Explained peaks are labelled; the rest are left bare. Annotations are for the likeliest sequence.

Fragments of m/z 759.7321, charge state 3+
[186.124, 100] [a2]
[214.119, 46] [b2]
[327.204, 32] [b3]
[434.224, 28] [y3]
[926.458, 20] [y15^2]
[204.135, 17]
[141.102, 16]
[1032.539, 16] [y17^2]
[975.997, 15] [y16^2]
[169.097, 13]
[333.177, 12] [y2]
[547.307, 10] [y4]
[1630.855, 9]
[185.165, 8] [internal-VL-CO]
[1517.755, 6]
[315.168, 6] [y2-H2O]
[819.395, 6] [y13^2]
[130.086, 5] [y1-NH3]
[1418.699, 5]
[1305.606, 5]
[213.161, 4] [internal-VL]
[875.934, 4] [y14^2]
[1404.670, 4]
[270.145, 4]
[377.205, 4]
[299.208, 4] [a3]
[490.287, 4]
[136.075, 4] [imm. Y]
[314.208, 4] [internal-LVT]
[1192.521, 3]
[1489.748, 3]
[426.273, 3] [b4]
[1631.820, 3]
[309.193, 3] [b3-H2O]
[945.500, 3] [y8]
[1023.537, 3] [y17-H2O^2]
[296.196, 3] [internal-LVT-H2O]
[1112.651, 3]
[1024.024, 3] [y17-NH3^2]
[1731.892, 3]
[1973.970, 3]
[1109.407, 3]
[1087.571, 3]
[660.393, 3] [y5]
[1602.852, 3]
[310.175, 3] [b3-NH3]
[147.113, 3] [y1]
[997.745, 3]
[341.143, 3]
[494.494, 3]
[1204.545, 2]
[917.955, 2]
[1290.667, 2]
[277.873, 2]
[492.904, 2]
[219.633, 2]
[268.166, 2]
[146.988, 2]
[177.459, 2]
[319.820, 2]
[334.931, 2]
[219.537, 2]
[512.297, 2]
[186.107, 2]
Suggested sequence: NVLVTLYERDEGNNLLTE[+57.0215]K (40%) / NVLVTLYERDEGNNLLTEK[+57.0215] (35%)

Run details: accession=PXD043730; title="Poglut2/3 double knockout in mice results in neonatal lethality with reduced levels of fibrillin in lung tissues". The specimen is from Mus musculus. enzyme=trypsin. MS instrument: Q Exactive | fragmentation: HCD.